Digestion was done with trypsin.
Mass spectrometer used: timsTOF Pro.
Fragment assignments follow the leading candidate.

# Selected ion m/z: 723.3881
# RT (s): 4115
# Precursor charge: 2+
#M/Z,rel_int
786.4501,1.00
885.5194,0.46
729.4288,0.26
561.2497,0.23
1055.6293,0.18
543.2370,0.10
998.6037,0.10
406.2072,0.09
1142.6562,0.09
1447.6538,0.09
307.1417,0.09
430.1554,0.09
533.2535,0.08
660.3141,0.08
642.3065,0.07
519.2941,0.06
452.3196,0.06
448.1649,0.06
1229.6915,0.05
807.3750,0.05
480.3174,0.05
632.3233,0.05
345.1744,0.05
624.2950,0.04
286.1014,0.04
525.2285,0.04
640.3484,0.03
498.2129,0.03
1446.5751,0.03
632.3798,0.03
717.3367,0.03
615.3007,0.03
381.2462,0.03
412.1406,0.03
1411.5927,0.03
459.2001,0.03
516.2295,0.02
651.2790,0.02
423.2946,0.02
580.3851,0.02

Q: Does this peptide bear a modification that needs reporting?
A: Yes, modified as follows: carbamidomethylation on C13.

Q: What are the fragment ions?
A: 286.10 [b3-H2O+], 307.14 [y2+], 345.17 [internal SSGL], 381.25 [internal GPLL], 406.21 [y3+], 423.29 [internal PLLV], 430.16 [b5-H2O+], 448.16 [b5+], 519.29 [y4+], 533.25 [a6+], 543.24 [b6-H2O+], 561.25 [b6+], 632.32 [a7+], 632.38 [y5+], 642.31 [b7-H2O+], 660.31 [b7+], 717.34 [b8+], 729.43 [y6+], 786.45 [y7+], 885.52 [y8+], 998.60 [y9+], 1055.63 [y10+], 1142.66 [y11+], 1229.69 [y12+]

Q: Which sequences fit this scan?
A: DTSSGLVGPLLVC[+57.0215]K
Confidence in the match: 0.99
Other candidates: nothing close

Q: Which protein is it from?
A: ferroxidase (cp, A0A8K9X9D6, Oncorhynchus mykiss), residues 542 to 555; number of other genes with the same peptide: 3.

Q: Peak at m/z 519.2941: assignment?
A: The signal at m/z 519.2941 is annotated y4+: the last 4 residues (LVCK), charge 1+.